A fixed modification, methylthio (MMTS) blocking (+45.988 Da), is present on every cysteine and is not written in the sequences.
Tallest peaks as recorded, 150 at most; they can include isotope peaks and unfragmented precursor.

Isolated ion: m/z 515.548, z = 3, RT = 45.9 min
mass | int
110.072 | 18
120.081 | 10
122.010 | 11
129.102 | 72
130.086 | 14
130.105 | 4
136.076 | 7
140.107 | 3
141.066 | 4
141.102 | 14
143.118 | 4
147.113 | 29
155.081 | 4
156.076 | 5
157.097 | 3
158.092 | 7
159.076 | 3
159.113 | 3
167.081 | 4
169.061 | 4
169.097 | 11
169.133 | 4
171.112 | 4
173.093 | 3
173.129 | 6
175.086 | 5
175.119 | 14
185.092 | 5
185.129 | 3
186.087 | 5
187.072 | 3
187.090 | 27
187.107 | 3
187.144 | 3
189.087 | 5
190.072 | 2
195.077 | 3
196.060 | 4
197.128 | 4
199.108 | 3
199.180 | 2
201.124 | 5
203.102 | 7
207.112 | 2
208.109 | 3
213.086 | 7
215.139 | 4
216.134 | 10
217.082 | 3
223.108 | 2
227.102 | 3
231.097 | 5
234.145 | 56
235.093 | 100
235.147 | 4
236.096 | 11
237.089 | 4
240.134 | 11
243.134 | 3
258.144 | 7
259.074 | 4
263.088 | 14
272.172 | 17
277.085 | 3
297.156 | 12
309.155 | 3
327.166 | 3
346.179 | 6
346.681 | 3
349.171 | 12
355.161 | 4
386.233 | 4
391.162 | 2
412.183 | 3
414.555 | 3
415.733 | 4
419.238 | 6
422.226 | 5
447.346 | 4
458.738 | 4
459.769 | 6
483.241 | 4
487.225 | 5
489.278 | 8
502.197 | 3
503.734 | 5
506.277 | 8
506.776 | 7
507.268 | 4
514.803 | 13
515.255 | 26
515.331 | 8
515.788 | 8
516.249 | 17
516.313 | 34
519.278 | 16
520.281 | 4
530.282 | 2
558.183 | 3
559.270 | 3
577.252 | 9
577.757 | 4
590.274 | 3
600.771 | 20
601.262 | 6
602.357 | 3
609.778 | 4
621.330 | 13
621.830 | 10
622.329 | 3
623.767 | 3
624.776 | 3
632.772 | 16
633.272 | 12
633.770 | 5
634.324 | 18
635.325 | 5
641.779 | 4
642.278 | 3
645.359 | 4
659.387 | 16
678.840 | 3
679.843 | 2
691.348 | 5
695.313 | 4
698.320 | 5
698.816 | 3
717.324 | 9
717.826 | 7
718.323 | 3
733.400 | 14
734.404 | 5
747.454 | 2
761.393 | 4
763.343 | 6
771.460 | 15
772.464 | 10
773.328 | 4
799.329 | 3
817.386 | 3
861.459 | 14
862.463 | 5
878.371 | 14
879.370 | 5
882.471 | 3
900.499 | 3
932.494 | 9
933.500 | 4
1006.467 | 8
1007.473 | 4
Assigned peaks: [(122.010, "a1"), (129.102, "y1-H2O"), (130.086, "y1-NH3"), (130.105, "y1-H2O 13C"), (147.113, "y1"), (175.086, "y3²⁺"), (216.134, "y2-H2O"), (234.145, "y2"), (235.093, "a2"), (235.147, "y2 13C"), (236.096, "a2 13C"), (263.088, "b2"), (349.171, "y3"), (391.162, "int M[Oxidation]KD"), (503.734, "y9²⁺"), (519.278, "y5"), (520.281, "y5 13C"), (577.252, "y10²⁺"), (577.757, "y10²⁺ 13C"), (609.778, "y11-CH4SO²⁺"), (632.772, "y11-H2O²⁺"), (633.272, "y11-H2O²⁺ 13C"), (633.770, "y11-H2O²⁺ 13C2"), (641.779, "y11²⁺"), (642.278, "y11²⁺ 13C"), (698.320, "y12²⁺"), (698.816, "y12²⁺ 13C"), (763.343, "y7"), (878.371, "y8"), (879.370, "y8 13C"), (1006.467, "y9"), (1007.473, "y9 13C")]
Ranked matches:
1) CLEM[Oxidation]KDEDGLDSK, near certain, 99%
PTMs: oxidation on M4
Chemical formula: C60H101N15O26S3
Calculated monoisotopic mass: 1543.6204 Da
Species: Homo sapiens
Order not fixed by the main ion series: E7-D8, G9-L10

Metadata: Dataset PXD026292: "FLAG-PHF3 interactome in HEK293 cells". Sample organism: Homo sapiens. Recorded for this sample: strain: HEK293T; material: cells (anti-FLAG immunoprecipitate); time: 48 h after transfection. The enzyme used for digestion was trypsin. Instrument: Q Exactive (fragmentation by HCD).